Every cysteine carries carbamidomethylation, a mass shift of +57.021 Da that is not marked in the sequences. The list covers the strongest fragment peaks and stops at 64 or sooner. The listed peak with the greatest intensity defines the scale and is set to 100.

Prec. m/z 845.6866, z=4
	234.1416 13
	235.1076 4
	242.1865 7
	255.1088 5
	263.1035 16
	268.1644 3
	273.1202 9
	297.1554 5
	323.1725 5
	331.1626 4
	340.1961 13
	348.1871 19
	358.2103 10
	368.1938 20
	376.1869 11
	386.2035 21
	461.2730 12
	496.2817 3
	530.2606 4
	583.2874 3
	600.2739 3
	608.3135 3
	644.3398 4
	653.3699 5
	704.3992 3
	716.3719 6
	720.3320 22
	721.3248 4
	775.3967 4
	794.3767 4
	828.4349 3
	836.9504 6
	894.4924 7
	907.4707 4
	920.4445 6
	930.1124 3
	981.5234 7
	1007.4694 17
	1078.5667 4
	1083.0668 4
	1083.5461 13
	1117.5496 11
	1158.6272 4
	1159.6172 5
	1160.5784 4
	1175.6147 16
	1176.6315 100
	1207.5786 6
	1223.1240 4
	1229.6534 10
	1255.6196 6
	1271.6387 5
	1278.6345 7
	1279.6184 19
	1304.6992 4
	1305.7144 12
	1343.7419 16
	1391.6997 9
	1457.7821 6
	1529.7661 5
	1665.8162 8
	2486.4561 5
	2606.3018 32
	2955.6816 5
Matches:
1. FDLATINPPM[Oxidation]VFGPVVHHLASLSSINTSNER [90%]
Modifications: oxidation on M10 | Calculated mass: 3378.7031 Da | Error: +4.2 ppm | Explained intensity: 24% | Protein match: NAD-dependent epimerase/dehydratase domain-containing protein (SMACR_04076, A0A8S8ZKU8) | Location: 190-220 | Protein's organism: Sordaria macrospora | Residues the ladder does not order: F1-D2, A4-N7, P8-V11, F12-V16, S21-L22, S24-I25, N26-R31
Assignments:
	234.1416 13 [?]
	235.1076 4 [a2]
	242.1865 7 [?]
	255.1088 5 [?]
	263.1035 16 [b2]
	268.1644 3 [?]
	273.1202 9 [?]
	297.1554 5 [?]
	323.1725 5 [?]
	331.1626 4 [?]
	340.1961 13 [?]
	348.1871 19 [a3]
	358.2103 10 [?]
	368.1938 20 [?]
	376.1869 11 [b3]
	386.2035 21 [?]
	461.2730 12 [?]
	496.2817 3 [?]
	530.2606 4 [b5-H2O]
	583.2874 3 [?]
	600.2739 3 [?]
	608.3135 3 [?]
	644.3398 4 [?]
	653.3699 5 [?]
	704.3992 3 [?]
	716.3719 6 [?]
	720.3320 22 [y6]
	721.3248 4 [?]
	775.3967 4 [b7]
	794.3767 4 [?]
	828.4349 3 [?]
	836.9504 6 [?]
	894.4924 7 [?]
	907.4707 4 [?]
	920.4445 6 [y8]
	930.1124 3 [?]
	981.5234 7 [?]
	1007.4694 17 [y9]
	1078.5667 4 [b20-NH3++]
	1083.0668 4 [y20++]
	1083.5461 13 [?]
	1117.5496 11 [?]
	1158.6272 4 [?]
	1159.6172 5 [?]
	1160.5784 4 [?]
	1175.6147 16 [?]
	1176.6315 100 [?]
	1207.5786 6 [y11]
	1223.1240 4 [?]
	1229.6534 10 [?]
	1255.6196 6 [?]
	1271.6387 5 [?]
	1278.6345 7 [y12]
	1279.6184 19 [?]
	1304.6992 4 [?]
	1305.7144 12 [?]
	1343.7419 16 [?]
	1391.6997 9 [y13]
	1457.7821 6 [?]
	1529.7661 5 [b29-H2O++]
	1665.8162 8 [y15]
	2486.4561 5 [?]
	2606.3018 32 [?]
	2955.6816 5 [?]

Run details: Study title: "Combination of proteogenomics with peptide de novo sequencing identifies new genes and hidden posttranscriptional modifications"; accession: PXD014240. Sample origin: Sordaria macrospora. Sample conditions: strain: R19027 (wild type); genotype: wild type; genome: PRJNA391581; material: mycelium; time: 7 days; medium: BMM liquid medium; method: trypsin digestion, pH 8. Proteins were cut into peptides with trypsin.